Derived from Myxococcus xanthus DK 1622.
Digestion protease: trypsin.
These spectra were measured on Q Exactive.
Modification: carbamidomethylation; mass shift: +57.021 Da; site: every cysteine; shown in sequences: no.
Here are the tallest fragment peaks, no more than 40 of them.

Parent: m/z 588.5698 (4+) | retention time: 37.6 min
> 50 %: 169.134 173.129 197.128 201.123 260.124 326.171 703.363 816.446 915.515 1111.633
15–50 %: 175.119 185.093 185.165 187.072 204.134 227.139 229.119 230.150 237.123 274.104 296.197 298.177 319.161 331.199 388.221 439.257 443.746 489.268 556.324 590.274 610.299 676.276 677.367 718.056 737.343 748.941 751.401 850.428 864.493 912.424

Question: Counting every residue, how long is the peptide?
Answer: Peptide length = 23 residues.

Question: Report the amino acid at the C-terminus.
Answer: Lysine (K)

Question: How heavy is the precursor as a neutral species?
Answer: 2350.250 Da, i.e. (m/z − 1.00728) × 4.

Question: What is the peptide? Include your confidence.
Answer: VTGDLTMHGVTKPVVLDVTGPSK (0.99)

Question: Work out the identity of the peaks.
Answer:
169.134 int(PV-CO)
173.129 a2
185.093 int(PS)
197.128 int(PV)
201.123 b2
229.119 int(DL)
230.150 a3
274.104 int(TGD)
296.197 int(PVV)
331.199 y3
388.221 y4
489.268 y5
556.324 y11²⁺
703.363 y7
748.941 y15²⁺
751.401 y22³⁺
816.446 y8
912.424 b9
915.515 y9
1111.633 y11

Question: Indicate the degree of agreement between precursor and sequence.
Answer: Theoretical m/z 588.5714; mass error -2.8 ppm.

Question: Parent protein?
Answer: YceI-like family protein (MXAN_5877, Q1D009), residues 119 to 141.

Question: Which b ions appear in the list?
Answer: b2 and b9.